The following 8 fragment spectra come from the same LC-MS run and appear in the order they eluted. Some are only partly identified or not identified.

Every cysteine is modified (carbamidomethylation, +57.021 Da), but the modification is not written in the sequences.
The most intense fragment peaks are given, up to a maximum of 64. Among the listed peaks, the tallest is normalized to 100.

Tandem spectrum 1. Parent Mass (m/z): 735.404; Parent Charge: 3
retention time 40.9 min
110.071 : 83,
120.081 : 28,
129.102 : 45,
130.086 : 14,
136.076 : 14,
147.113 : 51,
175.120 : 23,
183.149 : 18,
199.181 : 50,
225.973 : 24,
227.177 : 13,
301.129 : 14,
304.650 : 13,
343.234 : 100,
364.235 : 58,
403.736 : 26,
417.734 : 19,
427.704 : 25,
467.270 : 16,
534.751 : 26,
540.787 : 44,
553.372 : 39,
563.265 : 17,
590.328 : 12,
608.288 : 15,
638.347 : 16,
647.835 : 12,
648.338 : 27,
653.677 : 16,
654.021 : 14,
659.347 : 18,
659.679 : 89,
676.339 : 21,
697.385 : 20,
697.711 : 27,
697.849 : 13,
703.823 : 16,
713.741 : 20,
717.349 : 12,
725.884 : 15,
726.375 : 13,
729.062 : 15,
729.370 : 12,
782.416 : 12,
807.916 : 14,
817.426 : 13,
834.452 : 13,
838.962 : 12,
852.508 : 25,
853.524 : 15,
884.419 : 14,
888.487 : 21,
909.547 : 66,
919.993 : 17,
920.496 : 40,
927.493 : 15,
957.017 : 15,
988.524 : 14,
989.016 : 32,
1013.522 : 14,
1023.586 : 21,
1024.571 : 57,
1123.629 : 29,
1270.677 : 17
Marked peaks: 147.113 y1, 343.234 y3, 553.372 y5, 852.508 y8, 909.547 y9, 1024.571 y10, 1123.629 y11, 1270.677 y12, 782.416 y15 2+, 838.962 y16 2+, 920.496 y17 2+, 989.016 y18 2+, 659.679 y18 3+, 227.177 b2, 364.235 b3, 834.452 b7, 417.734 b7 2+, 467.270 b8 2+, 540.787 b9 2+, 590.328 b10 2+, 647.835 b11 2+, 676.339 b12 2+, 129.102 y1-H2O, 130.086 y1-NH3, 888.487 y17-CH4SO 2+, 957.017 y18-CH4SO 2+, 199.181 a2, 713.741 precursor-CH4SO 3+, 729.062 precursor-H2O 3+, 301.129 int. HY, 110.071 imm H, 136.076 imm Y, 648.338 b11 2+ isotope
Shortlist:
1. LLHYLGHVM[Oxidation]VN[Deamidated]GPTTPLPVK isolated at M+1 (90%)
Formula: C102H163N25O27S
Residues whose order the peaks leave open: G6-H7, P13-T15, P16-L17, P18-V19

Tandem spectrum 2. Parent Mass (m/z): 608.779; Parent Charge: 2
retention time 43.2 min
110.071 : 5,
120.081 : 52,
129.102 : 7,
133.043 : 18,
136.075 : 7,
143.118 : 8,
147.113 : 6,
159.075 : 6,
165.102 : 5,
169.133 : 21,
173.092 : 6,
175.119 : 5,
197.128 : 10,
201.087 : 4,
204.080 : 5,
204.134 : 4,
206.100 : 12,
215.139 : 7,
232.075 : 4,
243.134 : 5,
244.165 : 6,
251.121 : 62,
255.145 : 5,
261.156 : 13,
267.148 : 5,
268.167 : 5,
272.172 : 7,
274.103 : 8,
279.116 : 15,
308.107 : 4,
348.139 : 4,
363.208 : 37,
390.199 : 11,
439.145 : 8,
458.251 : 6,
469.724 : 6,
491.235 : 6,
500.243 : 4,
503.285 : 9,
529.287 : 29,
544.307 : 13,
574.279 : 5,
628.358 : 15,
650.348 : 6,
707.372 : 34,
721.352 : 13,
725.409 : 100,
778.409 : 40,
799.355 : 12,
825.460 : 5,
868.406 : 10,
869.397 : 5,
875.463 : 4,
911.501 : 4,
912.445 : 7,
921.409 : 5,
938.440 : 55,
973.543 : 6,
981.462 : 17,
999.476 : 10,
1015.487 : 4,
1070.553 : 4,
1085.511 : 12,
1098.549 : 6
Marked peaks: 147.113 y1, 204.134 y2, 261.156 y3, 390.199 y4, 503.285 y5, 650.348 y6, 707.372 y7, 778.409 y8, 938.440 y9, 469.724 y9 2+, 1085.511 y10, 279.116 b2, 439.145 b3, 129.102 y1-H2O, 921.409 y9-NH3, 251.121 a2, 204.080 int. CA-CO, 215.139 int. LE-CO, 232.075 int. CA, 243.134 int. LE, 308.107 int. FC, 120.081 imm F, 133.043 imm C(cam)
Shortlist:
1. MFCAGFLEGGK (99%)
Formula: C54H81N13O15S2
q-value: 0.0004
Residues whose order the peaks leave open: none

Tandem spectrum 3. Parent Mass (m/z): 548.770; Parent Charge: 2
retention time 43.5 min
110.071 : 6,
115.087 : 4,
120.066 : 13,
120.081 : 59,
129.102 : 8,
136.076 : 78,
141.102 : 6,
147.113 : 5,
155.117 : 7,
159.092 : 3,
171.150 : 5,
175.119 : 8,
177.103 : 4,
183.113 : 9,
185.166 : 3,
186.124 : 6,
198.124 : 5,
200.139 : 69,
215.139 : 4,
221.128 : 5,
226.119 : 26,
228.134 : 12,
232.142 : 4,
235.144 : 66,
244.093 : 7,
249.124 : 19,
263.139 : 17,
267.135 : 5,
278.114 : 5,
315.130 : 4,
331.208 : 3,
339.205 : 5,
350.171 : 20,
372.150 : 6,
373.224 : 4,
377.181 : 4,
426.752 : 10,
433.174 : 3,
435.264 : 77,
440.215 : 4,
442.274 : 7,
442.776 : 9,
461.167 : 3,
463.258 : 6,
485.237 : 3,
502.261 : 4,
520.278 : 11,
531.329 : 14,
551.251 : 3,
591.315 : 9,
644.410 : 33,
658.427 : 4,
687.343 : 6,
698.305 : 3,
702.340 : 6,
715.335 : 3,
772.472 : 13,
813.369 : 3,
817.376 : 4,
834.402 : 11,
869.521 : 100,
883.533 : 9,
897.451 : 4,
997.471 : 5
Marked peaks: 120.066 y1, 267.135 y2, 350.171 y3, 463.258 y4, 520.278 y5, 591.315 y6, 834.402 y8, 997.471 y9, 263.139 b2, 377.181 b3, 249.124 y2-H2O, 817.376 y8-NH3, 235.144 a2, 315.130 int. NEA, 372.150 int. NEAG, 120.081 imm F, 136.076 imm Y
Shortlist:
1. VYNEAGLT[Dehydrated]FT (90%)
Formula: C51H73N11O16
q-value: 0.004
Residues whose order the peaks leave open: none

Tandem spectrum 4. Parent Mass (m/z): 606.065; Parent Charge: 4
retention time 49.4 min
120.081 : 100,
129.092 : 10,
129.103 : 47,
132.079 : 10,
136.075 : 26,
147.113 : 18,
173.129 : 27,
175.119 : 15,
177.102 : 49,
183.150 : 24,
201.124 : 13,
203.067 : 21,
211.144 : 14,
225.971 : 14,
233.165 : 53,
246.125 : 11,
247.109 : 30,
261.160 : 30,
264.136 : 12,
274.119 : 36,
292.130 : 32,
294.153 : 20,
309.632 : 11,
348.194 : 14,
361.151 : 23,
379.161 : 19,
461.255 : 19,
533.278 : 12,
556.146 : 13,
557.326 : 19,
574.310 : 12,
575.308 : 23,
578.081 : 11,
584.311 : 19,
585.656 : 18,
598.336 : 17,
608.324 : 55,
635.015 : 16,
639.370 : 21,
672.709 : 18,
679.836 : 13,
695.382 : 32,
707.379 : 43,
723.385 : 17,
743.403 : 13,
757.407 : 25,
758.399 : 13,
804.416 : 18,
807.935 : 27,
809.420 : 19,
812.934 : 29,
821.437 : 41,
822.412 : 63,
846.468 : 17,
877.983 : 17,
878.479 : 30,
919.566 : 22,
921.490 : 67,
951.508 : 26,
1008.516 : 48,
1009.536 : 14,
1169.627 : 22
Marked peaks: 147.113 y1, 598.336 y5, 695.382 y6, 348.194 y6 2+, 1169.627 y10, 757.407 y13 2+, 821.437 y14 2+, 877.983 y15 2+, 585.656 y15 3+, 951.508 y16 2+, 584.311 y20 4+, 203.067 b2, 129.103 y1-H2O, 812.934 y14-NH3 2+, 804.416 b14-H2O 2+, 120.081 imm F, 136.075 imm Y, 878.479 y15 2+ isotope
Shortlist:
1. SN[Deamidated]GFLFIQTDKPLYTPHQSVK (90%)
Formula: C112H169N27O33
Residues whose order the peaks leave open: G3-L5, T9-K11, P12-T15, H17-V20

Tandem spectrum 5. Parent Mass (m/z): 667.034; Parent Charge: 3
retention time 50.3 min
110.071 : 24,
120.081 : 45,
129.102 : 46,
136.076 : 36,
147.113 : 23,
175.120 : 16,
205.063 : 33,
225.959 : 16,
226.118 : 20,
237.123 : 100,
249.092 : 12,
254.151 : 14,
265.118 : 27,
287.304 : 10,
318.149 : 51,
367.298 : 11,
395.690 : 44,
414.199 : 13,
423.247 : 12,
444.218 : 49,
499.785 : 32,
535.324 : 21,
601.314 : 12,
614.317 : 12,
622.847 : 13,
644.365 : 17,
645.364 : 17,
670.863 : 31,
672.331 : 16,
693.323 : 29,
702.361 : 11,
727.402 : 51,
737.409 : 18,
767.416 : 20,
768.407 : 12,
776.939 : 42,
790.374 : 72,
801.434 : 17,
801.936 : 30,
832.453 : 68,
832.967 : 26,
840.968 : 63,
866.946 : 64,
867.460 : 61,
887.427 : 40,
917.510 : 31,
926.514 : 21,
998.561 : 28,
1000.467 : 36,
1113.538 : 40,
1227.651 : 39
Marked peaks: 175.120 y1, 644.365 y5, 998.561 y8, 499.785 y8 2+, 1227.651 y10, 614.317 y10 2+, 670.863 y11 2+, 727.402 y12 2+, 776.939 y13 2+, 840.968 y14 2+, 205.063 b2, 318.149 b3, 832.453 y14-NH3 2+, 917.510 y16-NH3 2+, 254.151 b3-CH4SO, 645.364 precursor-CH4SO 3+
Shortlist:
1. M[Oxidation]GIQVLINDPEKLDQIR isolated at M+1 (90%)
Formula: C86H148N24O28S
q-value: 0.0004
Residues whose order the peaks leave open: M1-G2, N8-D9, P10-K12, L13-I16

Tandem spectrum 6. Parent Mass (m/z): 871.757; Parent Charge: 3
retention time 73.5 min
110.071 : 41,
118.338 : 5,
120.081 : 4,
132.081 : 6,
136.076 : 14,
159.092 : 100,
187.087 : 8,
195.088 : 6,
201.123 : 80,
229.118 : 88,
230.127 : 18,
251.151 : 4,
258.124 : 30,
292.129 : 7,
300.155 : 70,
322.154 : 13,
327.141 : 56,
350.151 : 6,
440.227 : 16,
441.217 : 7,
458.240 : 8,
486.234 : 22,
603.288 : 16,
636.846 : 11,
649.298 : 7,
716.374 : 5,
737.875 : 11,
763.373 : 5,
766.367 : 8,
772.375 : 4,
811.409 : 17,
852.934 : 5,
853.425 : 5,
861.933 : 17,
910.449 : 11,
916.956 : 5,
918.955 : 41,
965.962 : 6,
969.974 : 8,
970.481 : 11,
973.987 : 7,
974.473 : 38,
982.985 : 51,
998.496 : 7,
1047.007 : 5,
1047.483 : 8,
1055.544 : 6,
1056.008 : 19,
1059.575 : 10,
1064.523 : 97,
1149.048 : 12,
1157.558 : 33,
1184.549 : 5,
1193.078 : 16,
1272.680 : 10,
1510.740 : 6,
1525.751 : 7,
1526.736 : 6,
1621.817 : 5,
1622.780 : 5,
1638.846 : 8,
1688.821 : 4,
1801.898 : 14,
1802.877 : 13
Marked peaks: 327.141 y3, 440.227 y4, 603.288 y5, 716.374 y6, 1272.680 y11, 636.846 y11 2+, 737.875 y13 2+, 1621.817 y14, 811.409 y14 2+, 861.933 y15 2+, 918.955 y16 2+, 982.985 y17 2+, 1064.523 y18 2+, 1157.558 y19 2+, 1193.078 y20 2+, 229.118 b2, 300.155 b3, 486.234 b4, 649.298 b5, 852.934 y15-H2O 2+, 853.425 y15-NH3 2+, 910.449 y16-NH3 2+, 973.987 y17-H2O 2+, 974.473 y17-NH3 2+, 1056.008 y18-NH3 2+, 1149.048 y19-NH3 2+, 201.123 a2, 458.240 a4, 195.088 int. HG, 230.127 int. AW-CO, 251.151 int. LH, 258.124 int. AW, 292.129 int. YQ, 322.154 int. WY-CO, 350.151 int. WY, 110.071 imm H, 120.081 imm F, 136.076 imm Y, 159.092 imm W
Shortlist:
1. DLAWYQNTFSDGRPVFIYLHGN (99%)
Formula: C122H169N31O34
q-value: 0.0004
Residues whose order the peaks leave open: D1-L2, S10-D11, G12-F16, H20-N22

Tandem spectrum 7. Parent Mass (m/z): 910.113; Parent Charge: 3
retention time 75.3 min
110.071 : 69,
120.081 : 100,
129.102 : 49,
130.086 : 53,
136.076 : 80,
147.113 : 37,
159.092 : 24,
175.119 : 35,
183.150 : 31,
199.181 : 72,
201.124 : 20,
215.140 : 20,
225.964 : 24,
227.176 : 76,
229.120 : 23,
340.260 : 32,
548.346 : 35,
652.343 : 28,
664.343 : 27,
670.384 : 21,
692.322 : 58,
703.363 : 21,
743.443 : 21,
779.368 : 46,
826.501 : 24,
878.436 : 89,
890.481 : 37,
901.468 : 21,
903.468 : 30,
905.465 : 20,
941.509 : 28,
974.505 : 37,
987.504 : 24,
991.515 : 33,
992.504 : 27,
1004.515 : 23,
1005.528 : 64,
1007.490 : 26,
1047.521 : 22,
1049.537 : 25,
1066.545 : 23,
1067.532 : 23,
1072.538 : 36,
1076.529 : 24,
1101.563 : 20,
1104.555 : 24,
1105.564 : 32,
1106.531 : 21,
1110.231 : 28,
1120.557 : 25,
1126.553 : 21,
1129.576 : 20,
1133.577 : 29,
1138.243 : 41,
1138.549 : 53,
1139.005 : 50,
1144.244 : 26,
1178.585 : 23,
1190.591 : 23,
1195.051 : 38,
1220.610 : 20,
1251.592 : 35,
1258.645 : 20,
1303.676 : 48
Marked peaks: 147.113 y1, 703.363 y6, 1190.591 y11, 1251.592 y23 2+, 227.176 b2, 340.260 b3, 129.102 y1-H2O, 130.086 y1-NH3, 199.181 a2
Shortlist:
1. ILLLDM[Oxidation]ATSALDNESEATVQEALDK, carrying a sodium ion in place of a proton (+21.982 Da) at an undetermined site (40%)
2. anything else (60%)

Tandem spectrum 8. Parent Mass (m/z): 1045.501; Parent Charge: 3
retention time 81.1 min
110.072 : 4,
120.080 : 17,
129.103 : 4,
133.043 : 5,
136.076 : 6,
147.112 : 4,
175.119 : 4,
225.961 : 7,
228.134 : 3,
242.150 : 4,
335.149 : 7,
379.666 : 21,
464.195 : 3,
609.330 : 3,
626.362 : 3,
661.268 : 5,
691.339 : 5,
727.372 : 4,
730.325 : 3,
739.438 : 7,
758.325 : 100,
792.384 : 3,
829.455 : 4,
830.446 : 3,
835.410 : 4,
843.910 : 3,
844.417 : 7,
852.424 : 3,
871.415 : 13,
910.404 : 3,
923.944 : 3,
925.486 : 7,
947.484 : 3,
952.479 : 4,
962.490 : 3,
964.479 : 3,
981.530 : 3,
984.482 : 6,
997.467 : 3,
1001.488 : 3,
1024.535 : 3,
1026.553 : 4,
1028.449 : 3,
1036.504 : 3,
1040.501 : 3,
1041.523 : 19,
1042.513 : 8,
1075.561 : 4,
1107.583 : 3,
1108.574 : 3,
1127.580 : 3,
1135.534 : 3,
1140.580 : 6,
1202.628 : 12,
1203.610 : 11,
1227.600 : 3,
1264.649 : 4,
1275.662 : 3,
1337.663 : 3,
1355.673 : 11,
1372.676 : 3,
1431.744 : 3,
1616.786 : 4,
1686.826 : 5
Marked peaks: 175.119 y1, 335.149 y2, 661.268 y5, 758.325 y6, 379.666 y6 2+, 871.415 y7, 984.482 y8, 1041.523 y9, 1140.580 y10, 242.150 b2, 626.362 b6, 739.438 b7, 925.486 b9, 1026.553 b10, 1355.673 b13, 1686.826 b16, 609.330 b6-NH3, 1107.583 b11-H2O, 1108.574 b11-NH3, 1337.663 b13-H2O, 464.195 int. CFVG, 120.080 imm F, 133.043 imm C(cam), 136.076 imm Y
Shortlist:
1. QILVGDIGETVDDPYACFVGLLPPNDCR isolated at M+1 (99%)
Formula: C137H213N35O45S2
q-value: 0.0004
Residues whose order the peaks leave open: Q1-I2, L3-D6, G8-E9, V11-D13, P14-A16, C17-F18, P24-D26

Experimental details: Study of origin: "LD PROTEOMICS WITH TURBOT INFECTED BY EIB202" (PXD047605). Sample from Scophthalmus maximus. Digested with trypsin. Data were collected with HCD fragmentation on Q Exactive HF.